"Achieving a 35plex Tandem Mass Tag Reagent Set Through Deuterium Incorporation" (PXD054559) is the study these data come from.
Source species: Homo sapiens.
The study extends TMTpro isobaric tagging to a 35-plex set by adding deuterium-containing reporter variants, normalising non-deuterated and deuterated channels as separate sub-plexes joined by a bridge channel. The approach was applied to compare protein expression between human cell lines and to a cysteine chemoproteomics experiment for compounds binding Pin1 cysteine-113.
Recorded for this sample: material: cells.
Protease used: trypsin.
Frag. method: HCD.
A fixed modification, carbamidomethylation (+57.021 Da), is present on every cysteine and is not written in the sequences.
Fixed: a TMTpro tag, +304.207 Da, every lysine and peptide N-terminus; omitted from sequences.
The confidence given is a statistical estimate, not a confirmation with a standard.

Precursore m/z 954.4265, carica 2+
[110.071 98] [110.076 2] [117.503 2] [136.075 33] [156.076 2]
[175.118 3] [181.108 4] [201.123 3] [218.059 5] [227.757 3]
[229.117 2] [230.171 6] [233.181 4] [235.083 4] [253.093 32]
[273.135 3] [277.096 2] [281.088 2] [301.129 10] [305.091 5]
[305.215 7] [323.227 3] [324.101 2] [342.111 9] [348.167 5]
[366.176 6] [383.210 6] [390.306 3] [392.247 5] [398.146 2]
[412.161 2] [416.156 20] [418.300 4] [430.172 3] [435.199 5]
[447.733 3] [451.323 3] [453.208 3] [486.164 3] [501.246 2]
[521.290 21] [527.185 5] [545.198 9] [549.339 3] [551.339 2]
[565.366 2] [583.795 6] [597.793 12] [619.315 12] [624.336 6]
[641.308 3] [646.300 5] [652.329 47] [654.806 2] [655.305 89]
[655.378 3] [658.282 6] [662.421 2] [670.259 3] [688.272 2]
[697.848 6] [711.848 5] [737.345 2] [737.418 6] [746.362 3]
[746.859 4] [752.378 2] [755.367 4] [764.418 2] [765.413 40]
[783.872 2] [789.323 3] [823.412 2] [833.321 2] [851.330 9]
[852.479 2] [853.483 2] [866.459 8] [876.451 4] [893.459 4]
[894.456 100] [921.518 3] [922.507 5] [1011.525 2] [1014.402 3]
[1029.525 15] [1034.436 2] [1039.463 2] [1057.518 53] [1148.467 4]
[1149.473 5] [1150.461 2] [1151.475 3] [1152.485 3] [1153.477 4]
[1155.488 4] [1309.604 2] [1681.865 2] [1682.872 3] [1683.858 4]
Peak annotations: y2 (342.111), y4 (486.164), y7 (851.330), y8 (1014.402), b1 (392.247), b2 (521.290), b3 (652.329), b4 (765.413), b5 (894.456), b6 (1057.518), b7(2+) (597.793), b8 (1309.604), b8(2+) (655.305), b9(2+) (711.848), b10(2+) (755.367), b11(2+) (783.872), y2-H2O (324.101), y7-H2O (833.321), b5-H2O (876.451), b8-H2O(2+) (646.300), b10-H2O(2+) (746.362), a3 (624.336), a4 (737.418), a5 (866.459), a6 (1029.525), int(IS) (201.123), int(GC) (218.059), int(DI) (229.117), int(HD) (253.093), int(YH-CO) (273.135), int(YH) (301.129), int(SGC) (305.091), int(HDI) (366.176), int(EYH-H2O) (412.161), int(YHD) (416.156), int(EYH) (430.172), int(HDIS) (453.208), int(EYHD) (545.198), Imm-H (110.071), Imm-Y (136.075), cleaved tag (305.215), b10-H2O(2+) 13C (746.859)
Assignment: SEMIEYHDISGCY
Confidence: high, 99%
PTMs: only the fixed ones
Molecular formula: C76[13C]7H123N17[15N]2O28S2
Theoretical neutral mass: 1906.8402 Da
Share of listed intensity explained: 78%
Species: Homo sapiens
Measured neutral mass: 1906.838 Da
Peptide ends: one end was not made by the enzyme